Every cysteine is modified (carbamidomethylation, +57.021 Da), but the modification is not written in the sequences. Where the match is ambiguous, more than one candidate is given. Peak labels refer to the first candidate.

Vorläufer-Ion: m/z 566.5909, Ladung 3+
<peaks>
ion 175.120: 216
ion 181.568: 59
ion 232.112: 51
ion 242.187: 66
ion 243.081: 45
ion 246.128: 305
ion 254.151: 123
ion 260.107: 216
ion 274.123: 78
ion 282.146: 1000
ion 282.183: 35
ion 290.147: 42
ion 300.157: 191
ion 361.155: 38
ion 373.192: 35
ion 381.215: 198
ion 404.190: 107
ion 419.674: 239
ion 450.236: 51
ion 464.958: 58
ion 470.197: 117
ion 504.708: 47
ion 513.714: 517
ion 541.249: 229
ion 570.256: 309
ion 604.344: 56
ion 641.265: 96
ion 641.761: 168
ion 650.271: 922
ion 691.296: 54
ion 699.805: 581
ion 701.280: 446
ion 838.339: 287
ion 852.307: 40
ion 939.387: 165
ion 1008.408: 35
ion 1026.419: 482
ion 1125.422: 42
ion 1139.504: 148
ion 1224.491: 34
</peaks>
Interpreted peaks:
175.120: y1
290.147: y2
404.190: y3
541.249: y4
701.280: y5
838.339: y6
419.674: y6^2
939.387: y7
470.197: y7^2
1026.419: y8
513.714: y8^2
1139.504: y9
570.256: y9^2
650.271: y10^2
699.805: y11^2
300.157: b2
1008.408: y8-H2O
504.708: y8-H2O^2
641.265: y10-H2O^2
641.761: y10-NH3^2
691.296: y11-NH3^2
282.146: b2-H2O
381.215: b3-H2O
232.112: VC-CO internal
246.128: CI-CO internal
260.107: VC internal
274.123: CI internal
361.155: CIS internal
373.192: VCI internal
Putative peptide: EK[+42.0106]VCISTHCHNDR 0.98
Calculated monoisotopic mass: 1696.7410 Da
Intensity explained: 92%
Cleavages seen: 11 of 12
Precursor neutral mass: 1696.751 Da

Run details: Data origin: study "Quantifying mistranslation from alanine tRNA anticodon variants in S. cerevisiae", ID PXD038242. Sample: Saccharomyces cerevisiae. Digest: trypsin. Instrument used: Orbitrap Eclipse. Fragmentation used: HCD.